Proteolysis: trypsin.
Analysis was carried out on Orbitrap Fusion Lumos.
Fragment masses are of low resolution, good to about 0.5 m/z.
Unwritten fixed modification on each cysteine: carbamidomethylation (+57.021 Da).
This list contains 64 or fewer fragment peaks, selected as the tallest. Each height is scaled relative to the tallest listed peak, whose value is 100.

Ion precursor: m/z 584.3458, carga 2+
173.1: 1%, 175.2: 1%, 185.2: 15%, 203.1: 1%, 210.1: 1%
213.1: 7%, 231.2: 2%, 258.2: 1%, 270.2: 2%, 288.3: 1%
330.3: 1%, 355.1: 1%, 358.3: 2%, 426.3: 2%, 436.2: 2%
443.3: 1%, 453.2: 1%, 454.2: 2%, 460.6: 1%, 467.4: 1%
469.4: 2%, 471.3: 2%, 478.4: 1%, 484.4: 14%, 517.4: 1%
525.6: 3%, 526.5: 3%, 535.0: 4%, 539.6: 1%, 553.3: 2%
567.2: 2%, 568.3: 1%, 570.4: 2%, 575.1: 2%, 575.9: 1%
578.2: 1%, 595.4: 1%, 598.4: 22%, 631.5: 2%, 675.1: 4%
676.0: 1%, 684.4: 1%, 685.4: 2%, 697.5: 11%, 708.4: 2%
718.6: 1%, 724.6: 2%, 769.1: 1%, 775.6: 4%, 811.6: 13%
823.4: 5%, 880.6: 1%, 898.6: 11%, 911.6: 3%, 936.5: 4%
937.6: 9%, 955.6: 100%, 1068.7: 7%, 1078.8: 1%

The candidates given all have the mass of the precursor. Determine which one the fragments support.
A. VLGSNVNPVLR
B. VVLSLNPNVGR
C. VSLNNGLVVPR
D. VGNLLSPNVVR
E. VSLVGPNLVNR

VLGSNVNPVLR, labeled A. Compare the matched b and y ions: 17 for A, 5 for B, 3 for C, 3 for D and 5 for E.

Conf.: 99%
Peak labels: a2 185.2, b2 213.1, b5-NH3 454.2, y9-H2O^2+ 469.4, b5 471.3, y4 484.4, y10^2+ 535.0, y5 598.4, y6 697.5, y7 811.6, y8 898.6, y9-H2O 937.6, y9 955.6, y10 1068.7